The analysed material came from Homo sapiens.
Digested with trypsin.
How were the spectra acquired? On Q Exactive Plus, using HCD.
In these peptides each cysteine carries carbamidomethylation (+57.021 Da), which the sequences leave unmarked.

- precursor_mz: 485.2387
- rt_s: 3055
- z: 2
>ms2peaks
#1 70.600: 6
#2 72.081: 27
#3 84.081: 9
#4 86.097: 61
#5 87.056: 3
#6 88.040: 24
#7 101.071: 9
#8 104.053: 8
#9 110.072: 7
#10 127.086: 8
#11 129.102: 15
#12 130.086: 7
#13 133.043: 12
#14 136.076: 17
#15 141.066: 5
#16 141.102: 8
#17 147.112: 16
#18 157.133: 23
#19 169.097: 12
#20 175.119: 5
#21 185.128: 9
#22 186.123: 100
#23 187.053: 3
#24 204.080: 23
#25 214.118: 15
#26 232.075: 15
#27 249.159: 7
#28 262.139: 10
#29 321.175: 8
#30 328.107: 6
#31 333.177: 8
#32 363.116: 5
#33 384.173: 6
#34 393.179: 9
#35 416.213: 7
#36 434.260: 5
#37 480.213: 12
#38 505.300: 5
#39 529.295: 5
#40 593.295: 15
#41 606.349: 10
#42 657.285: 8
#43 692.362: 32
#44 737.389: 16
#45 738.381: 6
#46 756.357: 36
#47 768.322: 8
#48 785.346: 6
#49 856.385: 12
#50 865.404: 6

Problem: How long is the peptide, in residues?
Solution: It contains 8 residues.

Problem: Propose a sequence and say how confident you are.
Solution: LAQTYMDK (confidence 0.99)

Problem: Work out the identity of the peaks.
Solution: {"y1": 147.112, "y2": 262.139, "y3": 393.179, "y5": 657.285, "y6": 785.346, "y7": 856.385, "b2": 185.128, "y1-18": 129.102, "y1-17": 130.086, "y6-17": 768.322, "y6-18^2+": 384.173, "a2": 157.133, "immonium K-17": 84.081, "immonium L/I": 86.097, "immonium D": 88.040, "immonium Q": 101.071, "immonium M": 104.053, "immonium Y": 136.076}

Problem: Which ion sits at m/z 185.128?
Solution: Identity of m/z 185.128: b2 - the first 2 residues (LA), charge 1+.

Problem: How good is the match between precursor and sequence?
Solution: The mass error is -0.9 ppm, as the calculated m/z is 485.2391.